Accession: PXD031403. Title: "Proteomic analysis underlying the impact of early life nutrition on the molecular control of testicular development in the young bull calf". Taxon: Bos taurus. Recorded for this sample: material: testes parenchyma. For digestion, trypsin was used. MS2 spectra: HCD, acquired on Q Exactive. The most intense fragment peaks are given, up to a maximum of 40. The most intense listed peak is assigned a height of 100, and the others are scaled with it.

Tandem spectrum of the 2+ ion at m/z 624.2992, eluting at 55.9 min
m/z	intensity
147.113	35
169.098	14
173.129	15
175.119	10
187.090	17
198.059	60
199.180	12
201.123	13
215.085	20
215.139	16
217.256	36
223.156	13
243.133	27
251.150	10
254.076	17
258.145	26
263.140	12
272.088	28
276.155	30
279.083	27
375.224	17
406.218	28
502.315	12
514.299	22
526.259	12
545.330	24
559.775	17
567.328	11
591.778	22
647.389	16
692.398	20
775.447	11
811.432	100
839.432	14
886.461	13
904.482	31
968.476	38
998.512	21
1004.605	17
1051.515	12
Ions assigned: [(175.119, "y1 +R"), (514.299, "y4 +PEL"), (811.432, "y7 +PAE"), (406.218, "y7(2+)"), (272.088, "b3-H2O")]
Putative peptide: DSSFPAEPELR [90%]
Mods: none
Chemical formula: C54H82N14O20
Theoretical neutral mass: 1246.5830 Da
Mass error: +0.7 ppm
Backbone bonds with an ion: 3 of 10
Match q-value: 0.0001
From protein: Cdc42 effector protein 1 (CDC42EP1, Q17QW1)
Precursor neutral mass: 1246.584 Da
Residues the ladder does not order: D1-F4, P5-E7, P8-L10
Further peaks fit a co-eluting peptide: M(+15.99)MEM(+15.99)FGLVEK [z=2] - y1 147.113, y2 276.155, b2 279.083, y3 375.224, y5 545.330, y6 692.398, y7 839.432, y8 968.476